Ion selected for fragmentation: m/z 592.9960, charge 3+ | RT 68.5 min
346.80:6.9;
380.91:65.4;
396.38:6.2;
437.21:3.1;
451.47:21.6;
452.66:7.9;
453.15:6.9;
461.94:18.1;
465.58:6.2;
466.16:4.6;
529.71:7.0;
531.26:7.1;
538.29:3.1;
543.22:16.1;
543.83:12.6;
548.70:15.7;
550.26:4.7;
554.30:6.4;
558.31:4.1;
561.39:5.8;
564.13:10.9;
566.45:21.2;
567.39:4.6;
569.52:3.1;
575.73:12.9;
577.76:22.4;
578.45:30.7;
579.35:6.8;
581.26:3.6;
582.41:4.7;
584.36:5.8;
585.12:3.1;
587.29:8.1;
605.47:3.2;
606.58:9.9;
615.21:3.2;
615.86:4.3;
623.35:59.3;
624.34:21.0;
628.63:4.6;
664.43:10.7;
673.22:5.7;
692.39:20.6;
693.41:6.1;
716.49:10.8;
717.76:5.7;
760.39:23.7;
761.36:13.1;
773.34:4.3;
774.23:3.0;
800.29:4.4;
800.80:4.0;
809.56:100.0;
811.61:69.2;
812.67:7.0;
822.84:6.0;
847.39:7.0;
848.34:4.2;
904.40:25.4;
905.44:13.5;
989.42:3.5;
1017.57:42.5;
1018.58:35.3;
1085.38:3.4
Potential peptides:
- (+304.21)-GWPAMGIHGDK(+304.21) (prob. 0.99)
Formula: C68[13C]14H127N17[15N]4O20S | Bond coverage: 7 of 10 | Protein's organism: Mus musculus | Neutral mass: 1775.966 Da | Residues the ladder does not order: G1-A4
Peak assignments:
ion	m/z
y4 2+	380.91
y3	623.35
b7	1017.57
b6	904.40
y4	760.39
b8 2+	577.76
y1	451.47
y2	566.45
y3 M+1	624.34
b6 M+1	905.44
y4 M+1	761.36
b4	716.49
b9 2+ or y9-H2O 2+	606.58
prec-H2O 3+	587.29
y1 M+1	452.66
b5	847.39
y2 M+1	567.39
b5 M+1	848.34
y3-H2O	605.47

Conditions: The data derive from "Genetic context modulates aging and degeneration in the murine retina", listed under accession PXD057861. Sample: Mus musculus. Sample details: material: retina; mixed conditions: nine mouse strains at 4, 12 and 18 months, both sexes, plus pooled carrier channel. The digesting enzyme was trypsin. The instrument was Orbitrap Eclipse, and the fragmentation method was CID. Fragment masses are of low resolution, good to about 0.5 m/z.